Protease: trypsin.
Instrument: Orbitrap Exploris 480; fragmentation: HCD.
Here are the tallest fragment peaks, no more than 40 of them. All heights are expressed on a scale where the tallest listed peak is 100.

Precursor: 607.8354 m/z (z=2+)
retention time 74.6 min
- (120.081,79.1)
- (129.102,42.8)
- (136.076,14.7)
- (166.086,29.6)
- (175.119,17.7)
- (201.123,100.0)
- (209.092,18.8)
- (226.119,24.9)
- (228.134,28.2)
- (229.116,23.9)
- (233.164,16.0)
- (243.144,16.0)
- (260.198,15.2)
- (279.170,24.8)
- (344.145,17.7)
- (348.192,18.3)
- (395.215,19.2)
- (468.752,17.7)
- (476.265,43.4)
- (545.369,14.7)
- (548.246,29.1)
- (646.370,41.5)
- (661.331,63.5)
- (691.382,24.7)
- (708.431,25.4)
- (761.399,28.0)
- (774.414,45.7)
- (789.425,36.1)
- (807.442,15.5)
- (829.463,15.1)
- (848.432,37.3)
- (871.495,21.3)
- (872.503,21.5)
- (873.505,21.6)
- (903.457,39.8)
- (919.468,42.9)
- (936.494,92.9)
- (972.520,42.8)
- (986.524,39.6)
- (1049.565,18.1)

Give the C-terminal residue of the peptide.
F = phenylalanine.

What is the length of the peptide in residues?
Residues: 11.

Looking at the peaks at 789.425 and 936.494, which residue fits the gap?
The separation is 147.069, consistent with phenylalanine (F) at residue mass 147.068.

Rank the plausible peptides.
NKPPSPPAFIF
Confidence: firm

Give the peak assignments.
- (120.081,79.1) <imm. F>
- (129.102,42.8) <unassigned>
- (136.076,14.7) <unassigned>
- (166.086,29.6) <y1>
- (175.119,17.7) <unassigned>
- (201.123,100.0) <unassigned>
- (209.092,18.8) <unassigned>
- (226.119,24.9) <b2-NH3>
- (228.134,28.2) <unassigned>
- (229.116,23.9) <unassigned>
- (233.164,16.0) <unassigned>
- (243.144,16.0) <b2>
- (260.198,15.2) <unassigned>
- (279.170,24.8) <y2>
- (344.145,17.7) <unassigned>
- (348.192,18.3) <unassigned>
- (395.215,19.2) <b8++>
- (468.752,17.7) <b9++>
- (476.265,43.4) <unassigned>
- (545.369,14.7) <unassigned>
- (548.246,29.1) <unassigned>
- (646.370,41.5) <unassigned>
- (661.331,63.5) <unassigned>
- (691.382,24.7) <y6>
- (708.431,25.4) <unassigned>
- (761.399,28.0) <unassigned>
- (774.414,45.7) <unassigned>
- (789.425,36.1) <b8>
- (807.442,15.5) <unassigned>
- (829.463,15.1) <unassigned>
- (848.432,37.3) <unassigned>
- (871.495,21.3) <unassigned>
- (872.503,21.5) <unassigned>
- (873.505,21.6) <unassigned>
- (903.457,39.8) <unassigned>
- (919.468,42.9) <b9-NH3>
- (936.494,92.9) <b9>
- (972.520,42.8) <y9>
- (986.524,39.6) <unassigned>
- (1049.565,18.1) <unassigned>

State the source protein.
SEC24 homolog D, COPII coat complex component (Sec24d, Q6NXL1), residues 434 to 444.